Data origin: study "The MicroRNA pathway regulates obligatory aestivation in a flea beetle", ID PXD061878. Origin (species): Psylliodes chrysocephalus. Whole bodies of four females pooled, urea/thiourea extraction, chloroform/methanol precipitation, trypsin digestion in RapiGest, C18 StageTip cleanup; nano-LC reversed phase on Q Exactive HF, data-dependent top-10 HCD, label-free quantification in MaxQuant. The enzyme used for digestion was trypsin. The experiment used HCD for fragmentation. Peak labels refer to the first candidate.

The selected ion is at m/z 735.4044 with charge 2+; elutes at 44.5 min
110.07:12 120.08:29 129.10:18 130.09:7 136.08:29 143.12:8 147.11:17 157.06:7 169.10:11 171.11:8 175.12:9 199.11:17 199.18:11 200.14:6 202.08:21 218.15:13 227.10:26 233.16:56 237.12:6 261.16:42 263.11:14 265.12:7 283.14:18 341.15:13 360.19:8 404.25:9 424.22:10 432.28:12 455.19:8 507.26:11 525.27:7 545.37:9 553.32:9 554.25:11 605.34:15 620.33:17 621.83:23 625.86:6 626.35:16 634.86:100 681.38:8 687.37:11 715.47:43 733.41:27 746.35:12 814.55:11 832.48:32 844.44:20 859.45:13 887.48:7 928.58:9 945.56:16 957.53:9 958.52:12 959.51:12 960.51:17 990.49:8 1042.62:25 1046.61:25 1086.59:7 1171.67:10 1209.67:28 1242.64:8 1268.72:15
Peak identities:
y1 +K	147.11
y2 +A	218.15
y4 +TL	432.28
y5 +L	545.37
y7 +GL	715.47
y8 +V	814.55
y9 +N	928.58
y10 +N	1042.62
y11 +E	1171.67
y12 +P	1268.72
y12++	634.86
b2 +SN	202.08
y1-H2O	129.10
y1-NH3	130.09
y2-H2O	200.14
y12-H2O++	625.86
y12-NH3++	626.35
internal NPE	341.15
internal NPEN	455.19
Possible sequences: {"SNPENNVGLLTLAK": 0.99}
Chemical formula: C63H108N18O22; Monoisotopic mass: 1468.7886 Da; Matched intensity: 34%; Source protein: 26S proteasome non-ATPase regulatory subunit 4 (PSYICH_LOCUS8444, A0A9P0CSQ2); Location: 43-56; Protein's organism: Psylliodes chrysocephalus; Neutral mass: 1468.794 Da; Order taken from the database: S1-N2, G8-L9, T11-L12